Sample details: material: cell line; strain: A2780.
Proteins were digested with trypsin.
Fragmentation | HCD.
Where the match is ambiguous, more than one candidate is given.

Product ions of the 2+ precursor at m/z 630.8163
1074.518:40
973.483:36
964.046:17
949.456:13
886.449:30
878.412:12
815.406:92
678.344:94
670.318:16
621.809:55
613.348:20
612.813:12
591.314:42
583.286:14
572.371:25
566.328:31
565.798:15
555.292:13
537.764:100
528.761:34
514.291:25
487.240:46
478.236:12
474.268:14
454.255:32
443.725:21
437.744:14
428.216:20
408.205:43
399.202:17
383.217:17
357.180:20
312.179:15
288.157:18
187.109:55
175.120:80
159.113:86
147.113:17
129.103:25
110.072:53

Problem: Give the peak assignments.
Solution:
110.072,immonium H
159.113,a_2+
175.120,y_1+
187.109,b_2+
288.157,b_3+
312.179,y_2+
357.180,b_4-H2O+
383.217,y_3+
399.202,y_7-H2O++
408.205,y_7++
428.216,b_5-H2O+
443.725,y_8++
454.255,y_4+
478.236,y_9-H2O++
487.240,y_9++
528.761,y_10-H2O++
537.764,y_10++
555.292,a_6+
583.286,b_6+
591.314,y_5+
621.809,parent-H2O++
670.318,b_7+
678.344,y_6+
815.406,y_7+
878.412,b_9+
886.449,y_8+
949.456,b_10+
973.483,y_9+
1074.518,y_10+

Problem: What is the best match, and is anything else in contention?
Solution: SVTSAHSHAAHR (0.99)